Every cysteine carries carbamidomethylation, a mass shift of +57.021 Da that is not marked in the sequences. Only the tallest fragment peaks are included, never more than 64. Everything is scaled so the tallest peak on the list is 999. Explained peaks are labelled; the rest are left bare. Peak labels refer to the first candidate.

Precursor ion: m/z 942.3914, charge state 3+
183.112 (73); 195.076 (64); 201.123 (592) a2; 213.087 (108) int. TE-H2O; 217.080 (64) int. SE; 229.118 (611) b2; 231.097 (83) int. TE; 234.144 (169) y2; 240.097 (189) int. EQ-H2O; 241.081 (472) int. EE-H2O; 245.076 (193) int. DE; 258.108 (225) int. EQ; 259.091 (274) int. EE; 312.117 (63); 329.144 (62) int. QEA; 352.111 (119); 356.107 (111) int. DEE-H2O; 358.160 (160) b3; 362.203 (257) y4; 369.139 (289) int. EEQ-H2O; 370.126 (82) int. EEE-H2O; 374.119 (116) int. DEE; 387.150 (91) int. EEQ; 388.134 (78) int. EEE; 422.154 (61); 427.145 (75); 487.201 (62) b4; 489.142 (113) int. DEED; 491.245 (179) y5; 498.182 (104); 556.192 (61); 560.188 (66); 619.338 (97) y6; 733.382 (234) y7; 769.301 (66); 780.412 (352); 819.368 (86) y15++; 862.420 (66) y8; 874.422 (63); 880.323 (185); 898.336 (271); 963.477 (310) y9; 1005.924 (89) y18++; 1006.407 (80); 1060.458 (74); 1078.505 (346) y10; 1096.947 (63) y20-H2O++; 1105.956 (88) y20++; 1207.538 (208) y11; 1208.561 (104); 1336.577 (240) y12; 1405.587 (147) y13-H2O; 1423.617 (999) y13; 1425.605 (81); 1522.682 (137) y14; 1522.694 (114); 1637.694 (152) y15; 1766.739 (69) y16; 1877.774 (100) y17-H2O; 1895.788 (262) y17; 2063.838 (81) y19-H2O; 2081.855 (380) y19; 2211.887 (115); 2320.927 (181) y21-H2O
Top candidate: VEEEQEADEEDVSEEDTENKEGASK
Est. probability: 0.99
Could also be: n/a
Formula: C111H173N29O57 | Backbone bonds with an ion: 21 of 24 | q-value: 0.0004 | Precursor neutral mass: 2824.152 Da

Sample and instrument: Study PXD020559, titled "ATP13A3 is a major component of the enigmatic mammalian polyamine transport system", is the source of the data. Source organism: Cricetulus griseus. The study asks why mutant Chinese hamster ovary cells (CHO-MG) take up less polyamine and resist the polyamine synthesis inhibitor MGBG. Label-free membrane proteomics compared four biological replicates each of wild-type CHO and CHO-MG cells, alongside genome sequencing and knockdown or complementation of ATP13A3. Recorded for this sample: strain: CHO cells; material: cells; extract: membrane fraction. Peptides were generated by digestion with trypsin. Spectra from Q Exactive HF. Multiply charged fragments may be listed at their singly charged m/z, since the data were charge-deconvoluted.